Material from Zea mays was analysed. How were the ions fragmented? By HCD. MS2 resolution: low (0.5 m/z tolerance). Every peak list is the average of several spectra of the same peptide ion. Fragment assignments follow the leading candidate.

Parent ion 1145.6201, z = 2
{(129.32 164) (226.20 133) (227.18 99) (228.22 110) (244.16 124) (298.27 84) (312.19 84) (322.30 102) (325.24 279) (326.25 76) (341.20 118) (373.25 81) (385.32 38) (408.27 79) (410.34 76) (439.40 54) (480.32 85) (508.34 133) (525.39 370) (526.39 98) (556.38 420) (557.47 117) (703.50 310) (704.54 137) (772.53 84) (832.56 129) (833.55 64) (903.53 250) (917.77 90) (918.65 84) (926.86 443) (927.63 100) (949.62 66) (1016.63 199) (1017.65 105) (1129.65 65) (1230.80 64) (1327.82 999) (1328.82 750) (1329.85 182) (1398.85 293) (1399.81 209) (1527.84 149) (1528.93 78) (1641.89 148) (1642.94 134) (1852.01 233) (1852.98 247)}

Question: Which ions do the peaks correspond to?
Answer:
1327.82  y12+
1328.82  y12+ M+1
926.86  y17++
556.38  y5+
703.50  y6+
1398.85  y13+
903.53  y8+
1852.98  y17+ M+1
1852.01  y17+
1399.81  y13+ M+1
1016.63  y9+
1527.84  y14+
1641.89  y15+
704.54  y6+ M+1
1642.94  y15+ M+1
226.20  b2-NH3+
508.34  a5+
832.56  y7+
557.47  y5+ M+1
1017.65  y9+ M+1
322.30  b3-H2O+
917.77  y17-H2O++
312.19  a3+
1528.93  y14+ M+1
1129.65  y10+
833.55  y7+ M+1
1230.80  y11+
439.40  b4+

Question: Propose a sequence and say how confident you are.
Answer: EIPVPLNEAPTLLAEFPSPQK
Confidence: 0.90
Also possible: EIPVPLNEAPTLLAEFPSQPK (0.05)

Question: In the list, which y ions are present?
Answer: y5, y6, y7, y8, y9, y10, y11, y12, y13, y14, y15 and y17.